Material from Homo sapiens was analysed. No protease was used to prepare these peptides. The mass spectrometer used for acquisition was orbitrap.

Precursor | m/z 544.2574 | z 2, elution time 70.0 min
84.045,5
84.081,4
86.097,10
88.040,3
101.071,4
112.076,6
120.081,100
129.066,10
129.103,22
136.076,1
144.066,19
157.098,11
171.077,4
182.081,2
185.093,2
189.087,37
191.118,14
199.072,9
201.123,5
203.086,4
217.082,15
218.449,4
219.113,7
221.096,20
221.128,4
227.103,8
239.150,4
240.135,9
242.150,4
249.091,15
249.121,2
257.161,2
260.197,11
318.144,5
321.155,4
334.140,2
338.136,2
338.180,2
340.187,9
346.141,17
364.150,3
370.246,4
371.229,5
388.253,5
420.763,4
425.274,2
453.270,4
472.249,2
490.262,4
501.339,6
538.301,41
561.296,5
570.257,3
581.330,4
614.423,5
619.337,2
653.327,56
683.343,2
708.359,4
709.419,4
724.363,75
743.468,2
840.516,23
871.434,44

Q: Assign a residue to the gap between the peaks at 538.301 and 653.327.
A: Observed difference: 115.026. Matching residue: aspartate (D). Residue mass: 115.027.

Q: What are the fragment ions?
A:
* 120.08 = imm(F)
* 724.36 = y6
* 653.33 = y5
* 871.43 = y7
* 538.30 = y4
* 189.09 = a2
* 346.14 = b3-18
* 217.08 = b2
* 191.12 = internal FA-28
* 86.10 = imm(L/I)
* 199.07 = b2-18
* 219.11 = internal FA
* 201.12 = internal SL
* 321.16 = y2-17
* 221.13 = internal TF-28
* 88.04 = a1
* 364.15 = b3
* 338.18 = y2
* 182.08 = y1
* 249.12 = internal TF
* 472.25 = internal DSLR
* 334.14 = internal FAD
* 136.08 = imm(Y)

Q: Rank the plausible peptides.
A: DTFADSLRY (99%)
Likely interfering peptide: M(+15.99)TPEIIQKL/2 at m/z 544.81, with b2 249.09, y2 260.20, y3 388.25, y4 501.34, y5 614.42, y6 743.47, y7 840.52